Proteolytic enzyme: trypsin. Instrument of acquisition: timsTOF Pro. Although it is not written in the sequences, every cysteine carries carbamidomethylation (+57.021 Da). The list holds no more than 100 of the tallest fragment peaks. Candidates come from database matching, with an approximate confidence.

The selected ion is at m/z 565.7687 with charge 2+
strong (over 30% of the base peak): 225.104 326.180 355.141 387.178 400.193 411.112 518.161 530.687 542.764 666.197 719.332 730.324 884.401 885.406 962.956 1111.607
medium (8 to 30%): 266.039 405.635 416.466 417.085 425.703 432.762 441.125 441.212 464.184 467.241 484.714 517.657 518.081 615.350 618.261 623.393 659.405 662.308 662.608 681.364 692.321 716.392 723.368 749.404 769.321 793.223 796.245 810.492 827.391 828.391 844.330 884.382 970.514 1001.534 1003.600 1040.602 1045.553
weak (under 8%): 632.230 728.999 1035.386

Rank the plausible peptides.
FVGPGCLPHF [99%]

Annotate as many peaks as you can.
y3 400.193, b6 618.261, y6 730.324, y7 827.391, b8 828.391, y8 884.401

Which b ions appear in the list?
b6 and b8.

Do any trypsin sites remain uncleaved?
Count: 0.

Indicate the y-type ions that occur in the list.
y3, y6, y7 and y8.

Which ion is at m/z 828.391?
Peak at m/z 828.391, assigned b8: the first 8 residues (FVGPGCLP), charge 1+.